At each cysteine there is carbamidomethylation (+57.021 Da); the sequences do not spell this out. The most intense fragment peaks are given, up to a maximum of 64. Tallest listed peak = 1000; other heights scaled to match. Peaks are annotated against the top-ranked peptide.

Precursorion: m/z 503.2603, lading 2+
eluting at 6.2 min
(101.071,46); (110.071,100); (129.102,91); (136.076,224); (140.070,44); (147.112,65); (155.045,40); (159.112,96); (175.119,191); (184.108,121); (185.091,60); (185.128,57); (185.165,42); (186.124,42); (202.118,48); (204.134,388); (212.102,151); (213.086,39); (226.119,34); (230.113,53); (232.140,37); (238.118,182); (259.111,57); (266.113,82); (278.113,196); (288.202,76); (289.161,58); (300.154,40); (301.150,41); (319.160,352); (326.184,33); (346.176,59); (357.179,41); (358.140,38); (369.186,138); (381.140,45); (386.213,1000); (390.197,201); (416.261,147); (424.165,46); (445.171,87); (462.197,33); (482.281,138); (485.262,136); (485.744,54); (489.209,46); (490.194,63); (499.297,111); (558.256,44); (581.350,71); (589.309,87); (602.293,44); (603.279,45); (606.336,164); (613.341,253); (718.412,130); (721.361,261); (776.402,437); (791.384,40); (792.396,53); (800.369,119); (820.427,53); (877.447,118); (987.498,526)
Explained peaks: a1 at 101.071, imm Y at 136.076, y1 at 175.119, a2 at 202.118, b2-H2O at 212.102, b2-NH3 at 213.086, b2 at 230.113, y2 at 232.140, int(YN) at 278.113, y3 at 289.161, y4-NH3 at 369.186, y4 at 386.213, b4-H2O at 489.209, b4-NH3 at 490.194, y5 at 499.297, b5-H2O at 602.293, b5-NH3 at 603.279, y6 at 613.341, y7 at 776.402, y8 at 877.447
Best match: QTYNIPGGR, probability 99%
Mods: none
Precursor error: +2.1 ppm
Explained intensity: 42%
Bonds covered: 8 of 8
Precursor neutral mass: 1004.506 Da

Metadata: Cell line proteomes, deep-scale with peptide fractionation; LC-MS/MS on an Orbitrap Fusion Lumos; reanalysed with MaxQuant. Proteins were proteolysed with trypsin. The instrument in this experiment was Orbitrap Fusion Lumos.